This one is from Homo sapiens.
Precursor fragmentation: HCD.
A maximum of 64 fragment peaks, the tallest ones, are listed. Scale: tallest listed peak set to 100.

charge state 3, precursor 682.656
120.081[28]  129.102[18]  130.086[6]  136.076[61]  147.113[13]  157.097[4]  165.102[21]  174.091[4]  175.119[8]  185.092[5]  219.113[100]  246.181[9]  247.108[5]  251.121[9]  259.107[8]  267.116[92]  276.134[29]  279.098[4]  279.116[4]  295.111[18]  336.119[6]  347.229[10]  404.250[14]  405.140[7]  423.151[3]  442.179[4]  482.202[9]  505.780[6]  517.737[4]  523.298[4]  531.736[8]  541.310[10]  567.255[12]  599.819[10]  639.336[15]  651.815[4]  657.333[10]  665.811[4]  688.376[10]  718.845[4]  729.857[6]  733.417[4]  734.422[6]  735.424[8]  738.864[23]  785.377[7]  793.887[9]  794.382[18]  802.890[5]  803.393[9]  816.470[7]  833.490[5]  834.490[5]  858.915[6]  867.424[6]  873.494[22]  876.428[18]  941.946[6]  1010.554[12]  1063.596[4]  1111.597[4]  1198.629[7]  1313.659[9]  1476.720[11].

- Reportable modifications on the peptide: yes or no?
  No.

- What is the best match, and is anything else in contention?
  YMFQYDSTHGKFHGTVK (high, 99%)

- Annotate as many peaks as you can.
  120.081: Imm-F, 129.102: y(1)-H2O, 130.086: y(1)-NH3, 136.076: Imm-Y, 147.113: y(1), 246.181: y(2), 251.121: internal MF-CO, 267.116: a(2), 276.134: internal FQ, 279.098: internal YD, 279.116: internal MF, 295.111: b(2), 347.229: y(3), 404.250: y(4), 442.179: b(3), 505.780: y(9)++, 523.298: y(5)-H2O, 541.310: y(5), 599.819: y(11)++, 657.333: y(12)++, 688.376: y(6), 729.857: y(13)-H2O++, 738.864: y(13)++, 793.887: y(14)-H2O++, 794.382: y(14)-NH3++, 802.890: y(14)++, 803.393: y(14)++ M+1, 816.470: y(7), 867.424: y(15)-H2O++, 873.494: y(8), 876.428: y(15)++, 941.946: y(16)++, 1010.554: y(9), 1111.597: y(10), 1198.629: y(11), 1313.659: y(12), 1476.720: y(13)

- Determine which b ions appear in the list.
  b2 and b3.

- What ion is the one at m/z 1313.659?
  For m/z 1313.659, the assignment is y(12): the last 12 residues (DSTHGKFHGTVK), charge 1+.

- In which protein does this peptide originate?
  Glyceraldehyde-3-phosphate dehydrogenase (GAPDH, P04406), residues 45 to 61.

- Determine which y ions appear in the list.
  y1, y2, y3, y4, y5, y6, y7, y8, y9, y10, y11, y12, y13, y14, y15 and y16.